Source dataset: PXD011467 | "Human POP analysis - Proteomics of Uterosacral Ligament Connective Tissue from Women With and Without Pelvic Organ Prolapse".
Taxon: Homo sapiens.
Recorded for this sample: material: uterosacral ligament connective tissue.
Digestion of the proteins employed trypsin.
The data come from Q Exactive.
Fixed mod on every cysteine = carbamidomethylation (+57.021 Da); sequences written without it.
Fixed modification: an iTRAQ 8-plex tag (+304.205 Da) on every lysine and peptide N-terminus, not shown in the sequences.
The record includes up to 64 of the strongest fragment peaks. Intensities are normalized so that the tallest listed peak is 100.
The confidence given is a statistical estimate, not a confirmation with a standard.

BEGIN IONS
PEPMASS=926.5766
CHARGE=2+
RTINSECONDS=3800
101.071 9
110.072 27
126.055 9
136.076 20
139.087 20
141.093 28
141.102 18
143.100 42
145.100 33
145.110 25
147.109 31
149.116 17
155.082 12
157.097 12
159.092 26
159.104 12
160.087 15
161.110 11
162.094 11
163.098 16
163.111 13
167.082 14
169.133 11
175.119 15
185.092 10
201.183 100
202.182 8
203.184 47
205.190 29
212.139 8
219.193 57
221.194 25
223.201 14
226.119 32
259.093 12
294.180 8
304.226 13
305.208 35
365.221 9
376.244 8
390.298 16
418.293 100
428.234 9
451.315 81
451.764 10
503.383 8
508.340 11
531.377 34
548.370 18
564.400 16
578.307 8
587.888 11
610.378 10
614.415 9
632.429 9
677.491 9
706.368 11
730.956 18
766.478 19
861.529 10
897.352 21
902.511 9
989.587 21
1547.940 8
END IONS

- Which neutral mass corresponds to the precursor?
  1851.139 Da; that is (m/z − 1.00728) times 2.

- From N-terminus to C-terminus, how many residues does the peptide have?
  10 residues.

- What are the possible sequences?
  LITTQQWLIK, probability 99%

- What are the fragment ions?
  - 451.315: y1
- 564.400: y2
- 418.293: b1
- 531.377: b2
- 632.429: b3
- 861.529: b5
- 989.587: b6
- 614.415: b3-H2O
- 390.298: a1
- 503.383: a2
- 101.071: immonium Q
- 159.092: immonium W
- 305.208: cleaved tag

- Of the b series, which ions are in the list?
  b1, b2, b3, b5 and b6.

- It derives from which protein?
  ATP synthase F(0) complex subunit a (MT-ATP6, P00846), residues 42 to 51.

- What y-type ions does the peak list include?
  y1 and y2.